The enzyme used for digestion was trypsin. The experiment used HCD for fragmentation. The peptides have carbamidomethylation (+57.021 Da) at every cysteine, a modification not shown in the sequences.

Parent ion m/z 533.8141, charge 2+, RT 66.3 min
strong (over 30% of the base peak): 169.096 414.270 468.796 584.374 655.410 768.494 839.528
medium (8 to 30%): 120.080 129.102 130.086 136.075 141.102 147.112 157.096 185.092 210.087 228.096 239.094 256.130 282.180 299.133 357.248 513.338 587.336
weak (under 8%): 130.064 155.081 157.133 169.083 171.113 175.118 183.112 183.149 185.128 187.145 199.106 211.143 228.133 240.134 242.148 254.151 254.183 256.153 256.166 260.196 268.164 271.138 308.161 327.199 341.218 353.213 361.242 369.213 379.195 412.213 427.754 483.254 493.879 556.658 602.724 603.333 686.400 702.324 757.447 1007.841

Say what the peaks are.
- y7, 655.410
- y8, 768.494
- internal PA, 169.096
- y6, 584.374
- y9, 839.528
- y4, 414.270
- y10++, 468.796
- y5, 513.338
- b3, 299.133
- internal PA-CO, 141.102
- y1-H2O, 129.102
- internal PAI, 282.180
- y3, 357.248
- y1, 147.112
- b2-H2O, 210.087
- b2, 228.096
- internal VG, 157.096
- y1-NH3, 130.086
- internal GPI, 268.164
- internal AI-CO, 157.133
- b4, 412.213
- internal PI-CO, 183.149
- b5, 483.254
- internal AI, 185.128
- internal GP, 155.081
- internal AIAA, 327.199
- internal PAIA, 353.213
- internal AIA, 256.166
- internal PI, 211.143
- y2, 260.196
- a3, 271.138
- internal AV, 171.113
- internal AAV, 242.148
- internal AVG, 228.133

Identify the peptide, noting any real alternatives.
(+43.01)-SPAIAAVGPIK
Est. probability: 0.99

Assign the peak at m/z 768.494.
At m/z 768.494: y8, corresponding to the last 8 residues (IAAVGPIK), charge 1+.

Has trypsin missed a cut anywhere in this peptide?
Count: 0.